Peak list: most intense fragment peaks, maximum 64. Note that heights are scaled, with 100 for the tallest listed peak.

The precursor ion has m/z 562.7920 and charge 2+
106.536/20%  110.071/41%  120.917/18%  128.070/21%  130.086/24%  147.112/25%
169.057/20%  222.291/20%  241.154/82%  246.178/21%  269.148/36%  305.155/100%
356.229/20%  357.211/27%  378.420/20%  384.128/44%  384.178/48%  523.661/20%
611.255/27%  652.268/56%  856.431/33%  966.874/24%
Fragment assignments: y1 147.112, y2 246.178, y7 856.431, b2 269.148, b3 384.178, b5 652.268, y1-NH3 130.086, y3-H2O 356.229, y3-NH3 357.211, a2 241.154, internal-DMH 384.128, immonium H 110.071
Peptide call: (+26.02)-IEDMHVQVK
Confidence: fairly confident
Modifications: an acetaldehyde adduct on the N-terminus | Calculated monoisotopic mass: 1123.5696 Da | Mass error: -0.1 ppm | Backbone bonds with an ion: 5 of 8 | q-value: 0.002 | Residues whose order the peaks leave open: I1-E2, M4-H5, V6-Q7

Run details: The study covers Gasterosteus aculeatus and Schistocephalus solidus. Sample conditions: setting: wild-caught, freshwater lake. The digestion used trypsin. Source instrument: Q Exactive HF-X.